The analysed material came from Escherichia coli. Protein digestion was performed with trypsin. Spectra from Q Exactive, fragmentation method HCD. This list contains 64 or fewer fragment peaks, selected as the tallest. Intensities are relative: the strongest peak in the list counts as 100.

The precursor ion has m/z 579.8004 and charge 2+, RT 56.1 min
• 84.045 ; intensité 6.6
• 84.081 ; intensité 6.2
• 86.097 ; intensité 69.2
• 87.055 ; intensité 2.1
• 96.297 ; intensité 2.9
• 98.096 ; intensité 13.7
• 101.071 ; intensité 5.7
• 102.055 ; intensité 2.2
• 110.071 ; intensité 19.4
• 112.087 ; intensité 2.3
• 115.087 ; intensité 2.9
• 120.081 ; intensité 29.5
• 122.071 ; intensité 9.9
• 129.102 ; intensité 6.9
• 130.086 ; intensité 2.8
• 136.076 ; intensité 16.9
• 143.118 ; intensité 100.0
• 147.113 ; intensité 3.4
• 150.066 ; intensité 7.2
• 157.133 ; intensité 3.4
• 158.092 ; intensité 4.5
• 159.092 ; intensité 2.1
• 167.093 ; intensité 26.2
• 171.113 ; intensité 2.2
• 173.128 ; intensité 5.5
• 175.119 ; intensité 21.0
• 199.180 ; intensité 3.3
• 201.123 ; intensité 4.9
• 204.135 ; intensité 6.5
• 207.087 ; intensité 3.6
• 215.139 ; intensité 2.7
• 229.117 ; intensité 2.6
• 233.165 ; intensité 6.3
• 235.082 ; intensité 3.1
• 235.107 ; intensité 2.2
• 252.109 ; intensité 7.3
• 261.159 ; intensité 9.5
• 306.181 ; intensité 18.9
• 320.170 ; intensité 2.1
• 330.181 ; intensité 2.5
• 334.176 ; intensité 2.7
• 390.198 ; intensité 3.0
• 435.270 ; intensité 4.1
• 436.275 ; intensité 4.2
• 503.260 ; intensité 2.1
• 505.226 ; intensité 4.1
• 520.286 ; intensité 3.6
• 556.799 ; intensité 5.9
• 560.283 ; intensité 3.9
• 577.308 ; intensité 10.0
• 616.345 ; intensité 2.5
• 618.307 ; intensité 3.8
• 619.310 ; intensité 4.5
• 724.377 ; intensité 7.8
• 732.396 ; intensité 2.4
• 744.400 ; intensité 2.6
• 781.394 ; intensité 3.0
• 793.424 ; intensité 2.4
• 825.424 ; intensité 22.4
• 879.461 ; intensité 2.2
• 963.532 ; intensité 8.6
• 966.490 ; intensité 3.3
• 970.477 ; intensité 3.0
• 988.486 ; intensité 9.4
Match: (cam)-IYTFGPTFR - highly likely
PTMs: carbamidomethylation on the N-terminus | Elemental formula: C56H79N13O14 | Explained intensity: 58% | Backbone bonds with an ion: 6 of 8 | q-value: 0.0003 | From protein: Asparagine--tRNA ligase (asnS, P58694) | Residues: 226-234 | Organism: Escherichia coli | Neutral mass: 1157.586 Da
Fragment assignments:
  86.097 imm(L/I)
  112.087 imm(R-NH3)
  120.081 imm(F)
  136.076 imm(Y)
  143.118 a1
  158.092 y1-NH3
  171.113 b1
  175.119 y1
  306.181 a2
  334.176 b2
  503.260 y4-NH3
  520.286 y4
  560.283 y5-NH3
  577.308 y5
  724.377 y6
  825.424 y7
  970.477 y8-H2O
  988.486 y8